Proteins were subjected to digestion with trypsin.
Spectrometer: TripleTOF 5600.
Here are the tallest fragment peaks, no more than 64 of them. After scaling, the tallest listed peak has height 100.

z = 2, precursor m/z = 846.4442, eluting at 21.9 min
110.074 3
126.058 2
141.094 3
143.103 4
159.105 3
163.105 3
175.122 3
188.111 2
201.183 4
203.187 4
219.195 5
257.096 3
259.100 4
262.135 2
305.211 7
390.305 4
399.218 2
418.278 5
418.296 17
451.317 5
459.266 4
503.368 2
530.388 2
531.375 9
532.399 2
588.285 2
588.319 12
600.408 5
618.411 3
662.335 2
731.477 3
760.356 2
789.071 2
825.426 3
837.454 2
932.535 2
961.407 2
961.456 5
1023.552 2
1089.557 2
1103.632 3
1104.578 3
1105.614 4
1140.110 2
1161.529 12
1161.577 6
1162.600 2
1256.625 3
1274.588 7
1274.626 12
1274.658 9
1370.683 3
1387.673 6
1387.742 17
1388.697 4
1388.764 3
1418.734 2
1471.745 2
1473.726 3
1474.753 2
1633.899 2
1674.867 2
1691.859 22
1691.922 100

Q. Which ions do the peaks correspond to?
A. 175.122 -> y1 | 459.266 -> y4 | 588.319 -> y5 | 760.356 -> y7 | 1161.529 -> y11 | 1274.626 -> y12 | 418.296 -> b1 | 531.375 -> b2 | 618.411 -> b3 | 1418.734 -> b11 | 1256.625 -> y12-H2O | 600.408 -> b3-H2O | 390.305 -> a1 | 837.454 -> p-H2O++ | 1691.922 -> p | 305.211 -> whole tag

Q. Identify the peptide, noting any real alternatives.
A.
  [iTRAQ8plex]-LISLNSGDENAVR (confidence 99%)

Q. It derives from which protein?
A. 3-hydroxyisobutyryl-CoA hydrolase (Ahy_A10g050669, A0A445BA00), residues 202 to 214; the same sequence is also encoded elsewhere (other genes: 2).

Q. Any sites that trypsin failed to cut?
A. Count: 0.

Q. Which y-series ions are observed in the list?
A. y1, y4, y5, y7, y11 and y12.

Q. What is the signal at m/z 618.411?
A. m/z 618.411 represents b3, namely the first 3 residues (LIS), charge 1+.